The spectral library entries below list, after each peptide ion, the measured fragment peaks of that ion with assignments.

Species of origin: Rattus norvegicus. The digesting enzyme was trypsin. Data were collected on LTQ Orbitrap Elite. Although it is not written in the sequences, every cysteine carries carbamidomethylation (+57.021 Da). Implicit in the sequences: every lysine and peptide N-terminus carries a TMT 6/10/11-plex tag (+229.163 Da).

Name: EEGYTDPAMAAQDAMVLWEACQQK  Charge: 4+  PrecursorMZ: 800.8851
[101.07,8] "Q immonium"
[102.05,7] "E immonium"
[104.05,30] "M immonium"
[110.07,5]
[120.08,9]
[133.04,8] "C(cam) immonium"
[136.08,18] "Y immonium"
[141.10,11] "internal PA-CO"
[159.09,37] "W immonium"
[169.10,15] "internal PA"
[175.09,4] "internal AM-CO"
[200.10,5] "internal AQ"
[203.08,7] "internal AM"
[217.08,10] "internal TD"
[230.17,23] "cleaved tag"
[244.09,9] "internal QD"
[289.10,5] "internal CQ"
[298.10,5]
[300.14,5] "internal PAM"
[300.17,6] "internal LW"
[307.69,6]
[315.13,22] "internal AQD"
[316.13,9] "internal WE"
[318.11,12] "internal DAM"
[359.21,7] "b1"
[371.17,5] "internal PAMA"
[376.28,54] "y1"
[386.17,11] "internal AAQD"
[396.19,7]
[396.72,5] "y4++"
[398.23,4]
[417.18,8] "internal DAMV"
[446.17,5] "internal QDAM"
[453.71,7]
[462.71,6]
[473.33,15]
[487.31,7] "y2-NH3"
[488.26,5] "b2"
[504.33,36] "y2"
[511.24,20]
[545.28,17] "b3"
[546.76,10]
[580.31,5]
[612.28,11]
[615.36,9] "y3-NH3"
[632.39,22] "y3"
[647.79,9]
[680.35,6] "a4"
[708.34,23] "b4"
[792.42,29] "y4"
[809.39,12] "b5"
[863.46,31] "y5"
[906.40,5] "b6-H2O"
[924.30,4]
[924.41,100] "b6"
[992.50,26] "y6"
[1064.51,6] "a8"
[1092.50,45] "b8"
[1094.53,4]
[1178.58,21] "y7"
[1223.55,12] "b9"
[1291.67,13] "y8"
[1294.58,7] "b10"
[1390.74,5] "y9"
Conf.: 99%